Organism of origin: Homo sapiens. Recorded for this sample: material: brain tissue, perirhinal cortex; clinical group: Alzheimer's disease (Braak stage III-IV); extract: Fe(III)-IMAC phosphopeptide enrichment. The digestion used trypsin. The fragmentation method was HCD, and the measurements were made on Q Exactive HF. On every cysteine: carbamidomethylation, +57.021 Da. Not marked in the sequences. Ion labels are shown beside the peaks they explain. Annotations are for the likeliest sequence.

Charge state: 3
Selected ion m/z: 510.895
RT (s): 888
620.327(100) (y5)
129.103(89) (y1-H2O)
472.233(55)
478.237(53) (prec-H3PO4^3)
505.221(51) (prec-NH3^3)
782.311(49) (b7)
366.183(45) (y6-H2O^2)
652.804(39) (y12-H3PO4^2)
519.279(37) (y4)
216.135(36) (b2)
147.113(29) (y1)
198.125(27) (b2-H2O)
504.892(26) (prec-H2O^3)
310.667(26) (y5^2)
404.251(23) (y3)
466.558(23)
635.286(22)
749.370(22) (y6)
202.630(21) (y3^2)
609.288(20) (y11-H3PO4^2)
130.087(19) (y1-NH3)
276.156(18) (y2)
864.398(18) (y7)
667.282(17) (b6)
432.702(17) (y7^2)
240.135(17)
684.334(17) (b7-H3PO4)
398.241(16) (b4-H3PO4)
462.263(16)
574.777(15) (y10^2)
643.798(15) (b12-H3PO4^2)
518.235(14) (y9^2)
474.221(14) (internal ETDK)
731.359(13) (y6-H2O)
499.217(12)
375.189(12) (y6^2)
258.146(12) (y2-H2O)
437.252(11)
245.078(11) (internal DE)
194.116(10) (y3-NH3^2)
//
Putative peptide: KSS[+79.9663]LGNDETDKEK
How sure: fairly confident
Elemental formula: C58H100N17O29P | Explained intensity: 86% | Backbone bonds with an ion: 10 of 12 | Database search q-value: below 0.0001 | From protein: Protein cordon-bleu (COBL, O75128) | Protein positions: 233-245 | Observed mass: 1529.663 Da